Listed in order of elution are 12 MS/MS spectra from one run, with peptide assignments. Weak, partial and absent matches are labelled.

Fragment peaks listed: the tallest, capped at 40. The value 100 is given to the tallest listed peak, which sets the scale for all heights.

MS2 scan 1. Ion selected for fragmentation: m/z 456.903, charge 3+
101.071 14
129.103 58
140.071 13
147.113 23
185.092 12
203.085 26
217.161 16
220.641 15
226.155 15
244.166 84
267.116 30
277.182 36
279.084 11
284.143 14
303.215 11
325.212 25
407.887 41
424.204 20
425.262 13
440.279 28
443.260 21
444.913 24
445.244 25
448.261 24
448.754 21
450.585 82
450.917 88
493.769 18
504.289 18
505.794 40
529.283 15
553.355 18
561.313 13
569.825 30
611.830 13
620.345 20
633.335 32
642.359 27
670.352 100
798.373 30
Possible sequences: no confident match
Neutral mass: 1367.687 Da

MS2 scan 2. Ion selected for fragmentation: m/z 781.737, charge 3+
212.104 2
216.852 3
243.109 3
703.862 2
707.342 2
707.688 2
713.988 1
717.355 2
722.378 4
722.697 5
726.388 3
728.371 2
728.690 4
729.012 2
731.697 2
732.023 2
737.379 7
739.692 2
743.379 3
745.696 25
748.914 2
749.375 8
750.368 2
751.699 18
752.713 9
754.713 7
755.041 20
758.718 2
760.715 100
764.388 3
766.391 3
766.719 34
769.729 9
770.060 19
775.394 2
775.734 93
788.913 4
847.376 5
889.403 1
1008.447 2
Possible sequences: no confident match
Neutral mass: 2342.189 Da

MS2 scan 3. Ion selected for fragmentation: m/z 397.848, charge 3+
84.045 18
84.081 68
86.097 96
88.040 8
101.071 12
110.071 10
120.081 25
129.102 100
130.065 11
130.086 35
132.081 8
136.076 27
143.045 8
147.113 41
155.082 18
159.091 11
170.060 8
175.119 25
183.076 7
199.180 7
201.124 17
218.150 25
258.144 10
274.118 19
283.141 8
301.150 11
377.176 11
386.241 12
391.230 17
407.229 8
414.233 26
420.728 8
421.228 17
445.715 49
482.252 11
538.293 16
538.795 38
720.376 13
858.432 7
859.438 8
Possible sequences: no confident match
Neutral mass: 1190.522 Da

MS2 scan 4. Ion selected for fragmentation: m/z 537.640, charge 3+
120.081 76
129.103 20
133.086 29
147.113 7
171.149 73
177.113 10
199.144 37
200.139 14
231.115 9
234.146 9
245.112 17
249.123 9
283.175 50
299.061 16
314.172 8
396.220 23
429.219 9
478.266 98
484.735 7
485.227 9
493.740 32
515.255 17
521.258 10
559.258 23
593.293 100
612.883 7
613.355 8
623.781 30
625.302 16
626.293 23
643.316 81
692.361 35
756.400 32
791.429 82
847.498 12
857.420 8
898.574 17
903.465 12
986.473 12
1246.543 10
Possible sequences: not identified
Neutral mass: 1609.898 Da
Part of the spectrum fits: RKPMSQEEMEFIQRGGPE, charge 4, m/z 538.01; its peaks: y2 245.112, y5 515.255, y6 643.316, y7 756.400, y8 903.465, b8 986.473

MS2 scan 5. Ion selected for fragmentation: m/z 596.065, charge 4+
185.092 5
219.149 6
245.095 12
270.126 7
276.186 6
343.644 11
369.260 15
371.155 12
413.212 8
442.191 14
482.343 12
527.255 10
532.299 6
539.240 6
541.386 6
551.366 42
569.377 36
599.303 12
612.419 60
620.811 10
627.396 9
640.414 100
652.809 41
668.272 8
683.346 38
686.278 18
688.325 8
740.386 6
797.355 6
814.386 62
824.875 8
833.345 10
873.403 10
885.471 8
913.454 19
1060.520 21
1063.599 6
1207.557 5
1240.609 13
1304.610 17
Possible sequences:
1) AEVRFHLASADWIEEPVRQK (60%)
Neutral mass: 2380.231 Da
Fragment matches:
599.303	b11^2+
627.396	y5
683.346	b12-H2O^2+
740.386	b6
885.471	y7

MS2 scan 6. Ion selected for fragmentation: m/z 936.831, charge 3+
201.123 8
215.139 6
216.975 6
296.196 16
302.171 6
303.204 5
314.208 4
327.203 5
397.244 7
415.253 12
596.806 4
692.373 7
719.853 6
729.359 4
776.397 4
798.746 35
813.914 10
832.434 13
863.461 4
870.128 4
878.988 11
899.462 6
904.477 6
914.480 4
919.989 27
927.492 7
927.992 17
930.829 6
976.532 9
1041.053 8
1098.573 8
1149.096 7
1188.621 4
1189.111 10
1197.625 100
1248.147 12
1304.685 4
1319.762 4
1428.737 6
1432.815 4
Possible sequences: no reliable match
Neutral mass: 2807.471 Da

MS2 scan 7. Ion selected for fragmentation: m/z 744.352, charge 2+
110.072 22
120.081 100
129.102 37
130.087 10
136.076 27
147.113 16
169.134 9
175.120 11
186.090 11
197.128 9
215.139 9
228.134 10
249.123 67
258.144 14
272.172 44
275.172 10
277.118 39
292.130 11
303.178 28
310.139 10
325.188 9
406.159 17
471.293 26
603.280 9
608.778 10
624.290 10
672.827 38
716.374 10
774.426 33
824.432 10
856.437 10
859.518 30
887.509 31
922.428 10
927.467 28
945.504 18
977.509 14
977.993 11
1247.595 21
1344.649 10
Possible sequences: none found
Neutral mass: 1486.689 Da
Part of the spectrum fits: SRLFVGNLPPDITEEEMRK, charge 3, m/z 744.39; its peaks: y1 147.113, b7 774.426, b8 887.509, y7 922.428, y10 1247.595, y11 1344.649

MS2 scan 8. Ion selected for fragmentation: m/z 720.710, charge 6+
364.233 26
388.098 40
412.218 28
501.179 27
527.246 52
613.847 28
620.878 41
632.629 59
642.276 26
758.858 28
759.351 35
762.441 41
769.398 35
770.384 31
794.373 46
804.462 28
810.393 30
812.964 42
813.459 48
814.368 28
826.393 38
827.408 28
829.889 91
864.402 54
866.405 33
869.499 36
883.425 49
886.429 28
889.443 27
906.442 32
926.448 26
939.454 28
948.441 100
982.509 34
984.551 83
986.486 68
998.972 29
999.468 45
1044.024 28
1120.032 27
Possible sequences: no peptide assigned
Neutral mass: 4318.216 Da

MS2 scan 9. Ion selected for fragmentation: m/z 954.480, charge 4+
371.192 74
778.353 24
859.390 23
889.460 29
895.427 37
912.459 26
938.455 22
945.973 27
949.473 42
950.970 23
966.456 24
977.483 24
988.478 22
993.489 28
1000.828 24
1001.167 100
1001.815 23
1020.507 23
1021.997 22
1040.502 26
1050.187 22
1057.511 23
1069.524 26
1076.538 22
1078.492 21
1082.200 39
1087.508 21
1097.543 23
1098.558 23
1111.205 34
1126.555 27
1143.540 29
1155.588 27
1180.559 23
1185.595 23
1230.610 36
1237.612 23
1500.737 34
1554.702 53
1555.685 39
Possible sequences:
1) IEQLSPFPFDLLLKEAQKYPNAELAWCQEEHK (90%)
Calculated monoisotopic mass: 3813.9076 Da
Share of listed intensity explained: 29%
From protein: 2-oxoglutarate dehydrogenase complex component E1 (Ogdh, Q60597)
Neutral mass: 3813.891 Da
Fragment matches:
371.192	b3
859.390	y14^2+
1000.828	y25^3+
1078.492	y18-H2O^2+
1082.200	y27^3+
1087.508	y18^2+
1111.205	y28^3+
1143.540	y9
1500.737	y25^2+
1554.702	y13

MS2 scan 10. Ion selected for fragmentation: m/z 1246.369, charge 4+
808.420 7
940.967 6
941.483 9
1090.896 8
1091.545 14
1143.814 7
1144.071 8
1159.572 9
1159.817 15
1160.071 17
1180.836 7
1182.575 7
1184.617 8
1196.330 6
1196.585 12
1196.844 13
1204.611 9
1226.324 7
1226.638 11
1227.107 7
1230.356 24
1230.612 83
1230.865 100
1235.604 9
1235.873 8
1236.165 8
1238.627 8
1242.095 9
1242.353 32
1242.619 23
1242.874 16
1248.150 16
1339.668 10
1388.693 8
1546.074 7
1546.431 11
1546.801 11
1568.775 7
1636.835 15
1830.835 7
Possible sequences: no confident match
Neutral mass: 4981.447 Da

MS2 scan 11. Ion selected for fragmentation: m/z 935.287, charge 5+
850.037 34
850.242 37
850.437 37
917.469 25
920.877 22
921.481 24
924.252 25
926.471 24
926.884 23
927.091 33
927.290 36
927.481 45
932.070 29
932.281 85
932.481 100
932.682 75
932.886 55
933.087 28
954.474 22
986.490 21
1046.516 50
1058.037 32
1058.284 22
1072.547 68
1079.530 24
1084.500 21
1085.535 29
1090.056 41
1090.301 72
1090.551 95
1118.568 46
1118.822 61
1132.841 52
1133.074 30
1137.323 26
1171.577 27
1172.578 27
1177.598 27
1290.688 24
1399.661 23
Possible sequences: unassigned
Neutral mass: 4671.399 Da

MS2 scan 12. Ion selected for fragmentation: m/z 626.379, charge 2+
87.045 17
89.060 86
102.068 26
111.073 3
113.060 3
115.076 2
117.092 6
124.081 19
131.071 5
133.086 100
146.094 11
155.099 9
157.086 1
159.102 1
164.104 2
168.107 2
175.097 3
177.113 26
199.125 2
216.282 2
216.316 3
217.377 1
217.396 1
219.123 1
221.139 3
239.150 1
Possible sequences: no confident match
Neutral mass: 1250.743 Da

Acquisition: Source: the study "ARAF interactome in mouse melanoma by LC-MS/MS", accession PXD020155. Sampled organism(s): Mus musculus. The sample: strain: NRAS-mutated mouse melanoma cells; material: cultured melanoma cells; medium: HAM F-12 with 10% fetal bovine serum; extract: anti-ARAF immunoprecipitation, on-bead tryptic digest. Peptides were generated by digestion with trypsin. For these measurements the instrument was Q Exactive HF-X and fragmentation was done by HCD.